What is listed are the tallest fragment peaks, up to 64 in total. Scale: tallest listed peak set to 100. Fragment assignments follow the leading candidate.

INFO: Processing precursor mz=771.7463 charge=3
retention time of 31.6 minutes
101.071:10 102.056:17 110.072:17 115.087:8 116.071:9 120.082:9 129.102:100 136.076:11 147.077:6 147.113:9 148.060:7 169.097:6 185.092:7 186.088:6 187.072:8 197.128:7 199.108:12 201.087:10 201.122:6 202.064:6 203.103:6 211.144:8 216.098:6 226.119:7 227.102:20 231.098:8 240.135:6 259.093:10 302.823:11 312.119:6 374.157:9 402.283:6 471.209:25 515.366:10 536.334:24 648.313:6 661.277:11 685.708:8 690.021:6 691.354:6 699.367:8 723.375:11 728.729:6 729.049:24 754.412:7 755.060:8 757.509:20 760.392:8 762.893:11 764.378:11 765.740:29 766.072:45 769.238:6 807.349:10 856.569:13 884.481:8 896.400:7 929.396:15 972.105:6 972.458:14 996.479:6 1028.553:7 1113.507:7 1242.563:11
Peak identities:
y(1) +K: 147.113
y(3) +RV: 402.283
y(4) +L: 515.366
y(6) +NK: 757.509
y(7) +V: 856.569
y(9)^2 +SQ: 536.334
y(19)^3: 728.729
b(2) +EE: 259.093
b(8): 929.396
b(10) +IA: 1113.507
b(11) +E: 1242.563
y(1)-18: 129.102
b(3)-18: 312.119
a(1): 102.056
a(2): 231.098
parent-18^3: 765.740
parent-17^3: 766.072
Q immonium: 101.071
Sequences that fit:
1) EEAQERADIAESQVNKLRVK (0.90)
Calculated mass: 2312.2084 Da; Precursor error: +3.7 ppm; Explained intensity: 45%; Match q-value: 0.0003; Residues whose order the peaks leave open: A3-D8, I9-A10, S12-Q13, N15-K16, R18-V19

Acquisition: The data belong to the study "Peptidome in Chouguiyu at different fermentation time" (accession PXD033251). Species of origin: Siniperca chuatsi. Sample details: material: fermented fish (Chouguiyu); treatment: spontaneous fermentation; time: 8 days fermentation; extract: peptide extract (0.01 M HCl, ethanol deproteinised). Data were acquired on peptides that had not been treated with a protease. Tandem mass spectra were obtained on Q Exactive HF by means of HCD fragmentation.